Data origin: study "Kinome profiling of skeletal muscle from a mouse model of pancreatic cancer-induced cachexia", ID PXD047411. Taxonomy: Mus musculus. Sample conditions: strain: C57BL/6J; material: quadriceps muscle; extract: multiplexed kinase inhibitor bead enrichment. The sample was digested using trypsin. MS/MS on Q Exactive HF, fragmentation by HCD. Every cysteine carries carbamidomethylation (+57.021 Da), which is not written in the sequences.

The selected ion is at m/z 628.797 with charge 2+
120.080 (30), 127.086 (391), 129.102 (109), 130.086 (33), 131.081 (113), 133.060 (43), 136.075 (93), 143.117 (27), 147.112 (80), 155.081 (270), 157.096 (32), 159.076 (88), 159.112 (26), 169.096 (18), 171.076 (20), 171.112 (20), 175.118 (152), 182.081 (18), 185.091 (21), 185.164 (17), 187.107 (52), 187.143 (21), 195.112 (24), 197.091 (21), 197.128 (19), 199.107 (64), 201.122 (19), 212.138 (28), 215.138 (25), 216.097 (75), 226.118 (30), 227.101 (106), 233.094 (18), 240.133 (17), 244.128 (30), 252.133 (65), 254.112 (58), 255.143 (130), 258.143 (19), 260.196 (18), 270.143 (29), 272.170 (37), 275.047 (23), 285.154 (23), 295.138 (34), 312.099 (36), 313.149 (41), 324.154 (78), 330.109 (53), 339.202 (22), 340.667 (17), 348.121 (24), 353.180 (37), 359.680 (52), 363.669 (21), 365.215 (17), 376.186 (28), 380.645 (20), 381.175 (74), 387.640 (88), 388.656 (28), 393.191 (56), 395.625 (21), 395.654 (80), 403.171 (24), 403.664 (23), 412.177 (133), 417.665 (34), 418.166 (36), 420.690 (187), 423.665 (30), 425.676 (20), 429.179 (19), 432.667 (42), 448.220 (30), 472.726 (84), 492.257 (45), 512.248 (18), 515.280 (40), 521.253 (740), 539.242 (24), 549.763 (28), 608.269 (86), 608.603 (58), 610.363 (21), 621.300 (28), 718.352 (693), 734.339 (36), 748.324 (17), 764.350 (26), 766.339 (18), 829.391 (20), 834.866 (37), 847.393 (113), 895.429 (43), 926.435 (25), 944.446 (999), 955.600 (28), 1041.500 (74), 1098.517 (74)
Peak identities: y1 175.118, y3 393.191, y4 492.257, y5 621.300, y6 718.352, y6²⁺ 359.680, y7 847.393, y8 944.446, y8²⁺ 472.726, y9 1041.500, y9²⁺ 521.253, y10 1098.517, y10²⁺ 549.763, b2 159.076, b3 216.097, b4 313.149, b6 539.242, y7-H2O 829.391, y8-H2O 926.435, y9-H2O²⁺ 512.248, b4-H2O 295.138, a2 131.081, a4 285.154, GP-CO internal 127.086, GP internal 155.081, VS-CO internal 159.112, VS-H2O internal 169.096, VS internal 187.107, PP internal 195.112, PE-CO internal 199.107, AGP internal 226.118, PE internal 227.101, GPP internal 252.133, PPE internal 324.154, GPPE internal 381.175
Call: SAGPPEPEVSMR (secure)
Modified residues: none
Formula: C52H85N15O19S
Calculated mass: 1255.5867 Da
Explained intensity: 65%
Cleavages seen: 9 of 11
Taxon: Mus musculus
Order not shown by the fragments: S1-A2, S10-M11